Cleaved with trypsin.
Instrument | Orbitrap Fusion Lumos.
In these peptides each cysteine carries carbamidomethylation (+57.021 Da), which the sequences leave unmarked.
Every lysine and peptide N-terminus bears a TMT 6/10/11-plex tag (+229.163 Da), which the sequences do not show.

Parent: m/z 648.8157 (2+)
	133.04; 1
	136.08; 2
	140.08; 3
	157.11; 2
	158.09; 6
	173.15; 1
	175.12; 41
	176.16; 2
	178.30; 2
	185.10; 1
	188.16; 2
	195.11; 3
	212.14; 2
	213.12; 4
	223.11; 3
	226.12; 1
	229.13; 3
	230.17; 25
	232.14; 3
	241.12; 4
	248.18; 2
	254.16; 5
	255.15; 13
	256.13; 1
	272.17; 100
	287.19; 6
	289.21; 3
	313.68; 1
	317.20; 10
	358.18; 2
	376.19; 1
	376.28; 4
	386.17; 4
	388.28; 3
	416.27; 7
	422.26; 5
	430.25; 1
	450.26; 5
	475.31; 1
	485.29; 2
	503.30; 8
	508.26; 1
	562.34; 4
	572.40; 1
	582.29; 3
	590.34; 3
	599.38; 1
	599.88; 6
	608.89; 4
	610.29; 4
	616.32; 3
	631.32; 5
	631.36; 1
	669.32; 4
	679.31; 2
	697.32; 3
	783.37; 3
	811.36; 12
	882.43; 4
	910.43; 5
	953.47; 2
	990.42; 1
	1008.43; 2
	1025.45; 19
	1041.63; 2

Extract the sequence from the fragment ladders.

Charge 2+ and m/z 648.8157 put the neutral mass of the precursor at 1295.617 Da.

Series: b; read from: N-terminus; start: a proton (1.007):
b1 287.19: +286.18 = G with the terminal +229.16
b2 450.26: +163.07 = Y
b3 610.29: +160.03 = C(+57.02)
b4 697.32: +87.03 = S
b5 811.36: +114.04 = N
b6 910.43: +99.07 = V
b7 1025.45: +115.02 = D
From the last b ion up to MH+ less water: 253.16 = a gap (could be P + R, in either order)

These steps get as far as GYCSNVD<gap 253.16>, leaving the gaps open.

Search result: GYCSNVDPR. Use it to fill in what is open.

Gap 253.16 -> PR (253.154)
Whole peptide: calculated 1295.613 Da, measured 1295.617.

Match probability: 0.99
Marked peaks:
* 272.17 = y2
* 175.12 = y1
* 230.17 = intact tag
* 1025.45 = b7
* 255.15 = y2-NH3
* 811.36 = b5
* 158.09 = y1-NH3
* 287.19 = b1
* 450.26 = b2
* 254.16 = y2-H2O
* 910.43 = b6
* 422.26 = a2
* 610.29 = b3
* 669.32 = a4
* 882.43 = a6
* 783.37 = a5
* 582.29 = a3
* 697.32 = b4
* 1008.43 = b7-NH3
* 157.11 = y1-H2O
* 679.31 = b4-H2O
* 136.08 = immonium Y
* 133.04 = immonium C(cam)